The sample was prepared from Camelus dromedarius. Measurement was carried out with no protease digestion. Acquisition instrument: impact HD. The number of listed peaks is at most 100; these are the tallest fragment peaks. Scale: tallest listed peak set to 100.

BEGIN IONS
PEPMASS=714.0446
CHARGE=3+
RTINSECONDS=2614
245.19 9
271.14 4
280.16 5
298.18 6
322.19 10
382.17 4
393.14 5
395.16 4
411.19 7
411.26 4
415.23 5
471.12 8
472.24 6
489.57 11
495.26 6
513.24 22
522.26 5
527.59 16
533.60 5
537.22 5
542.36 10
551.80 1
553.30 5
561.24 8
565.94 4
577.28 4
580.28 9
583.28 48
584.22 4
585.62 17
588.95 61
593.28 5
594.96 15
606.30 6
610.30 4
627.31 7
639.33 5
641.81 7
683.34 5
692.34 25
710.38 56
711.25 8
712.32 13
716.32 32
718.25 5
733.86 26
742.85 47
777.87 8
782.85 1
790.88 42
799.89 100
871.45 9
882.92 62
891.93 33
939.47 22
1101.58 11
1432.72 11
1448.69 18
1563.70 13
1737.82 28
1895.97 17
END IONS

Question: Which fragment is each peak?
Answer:
245.19: y2 +IL
542.36: y5 +PSL
322.19: b3 +HAI
580.28: b5 +EE
871.45: b7 +YK
606.30: b10++ +PQD
641.81: b11++ +A
692.34: b12++ +T
742.85: b13++ +T
799.89: b14++ +N
891.93: b16++ +PS
1895.97: b17 +L
683.34: b12-H2O++
733.86: b13-H2O++
790.88: b14-H2O++
882.92: b16-H2O++
939.47: b17-H2O++
280.16: int(PSL-H2O)
298.18: int(PSL)
411.26: int(PSLI)
513.24: int(PQDAT)

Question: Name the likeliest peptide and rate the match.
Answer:
* HAIEEYKPQDATTNPSLIL (99%)

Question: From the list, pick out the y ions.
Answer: y2 and y5.

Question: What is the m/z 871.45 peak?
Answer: m/z 871.45 corresponds to b7, i.e. the first 7 residues (HAIEEYK), charge 1+.